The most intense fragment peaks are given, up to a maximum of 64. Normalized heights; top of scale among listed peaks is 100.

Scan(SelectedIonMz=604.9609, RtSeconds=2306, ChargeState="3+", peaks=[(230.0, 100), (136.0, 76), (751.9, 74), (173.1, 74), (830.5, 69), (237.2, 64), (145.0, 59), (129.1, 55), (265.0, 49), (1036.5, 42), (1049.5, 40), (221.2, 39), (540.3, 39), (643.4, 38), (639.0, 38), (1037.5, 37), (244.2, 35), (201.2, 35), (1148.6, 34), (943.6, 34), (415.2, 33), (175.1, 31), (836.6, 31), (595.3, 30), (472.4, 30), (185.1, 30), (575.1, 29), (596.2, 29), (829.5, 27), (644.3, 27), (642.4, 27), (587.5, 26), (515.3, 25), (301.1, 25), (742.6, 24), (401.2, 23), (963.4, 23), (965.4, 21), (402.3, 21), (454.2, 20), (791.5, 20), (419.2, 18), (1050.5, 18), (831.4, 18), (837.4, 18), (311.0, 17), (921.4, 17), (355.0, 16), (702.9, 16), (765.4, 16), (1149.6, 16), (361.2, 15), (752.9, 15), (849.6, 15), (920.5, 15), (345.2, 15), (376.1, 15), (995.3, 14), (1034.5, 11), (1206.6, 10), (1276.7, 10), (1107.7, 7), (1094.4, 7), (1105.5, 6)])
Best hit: YM[Oxidation]PEKVEEDTSSILR (prob. 99%)
Mods: oxidation on M2
Calculated mass: 1811.8611 Da
Error: -0.1 ppm
Backbone bonds with an ion: 8 of 14
Protein match: Propionyl-CoA carboxylase alpha chain, mitochondrial (pcca.L, A0A1L8HH71)
Protein's organism: Xenopus laevis
Peaks accounted for:
y_1 175.1
y_3 401.2
y_3++ 201.2
y_7 791.5
y_8 920.5
y_9 1049.5
y_10 1148.6
y_11 1276.7
y_11++ 639.0
y_13++ 751.9
b_2 311.0
y_10++ or y_5 575.1
imm. Y 136.0
y_9 isotope 1050.5
y_10 isotope 1149.6

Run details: The biological material was derived from Xenopus laevis. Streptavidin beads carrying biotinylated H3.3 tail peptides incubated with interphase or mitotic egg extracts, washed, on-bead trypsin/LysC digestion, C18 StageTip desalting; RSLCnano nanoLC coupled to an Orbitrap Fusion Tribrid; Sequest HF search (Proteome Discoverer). Sample details: material: egg extract; extract: biotinylated H3.3 N-terminal tail peptide pull-down, streptavidin beads. The enzyme used for digestion was trypsin. Method used for fragmentation: HCD. Fragments were measured at unit resolution, so match them within 0.5 m/z.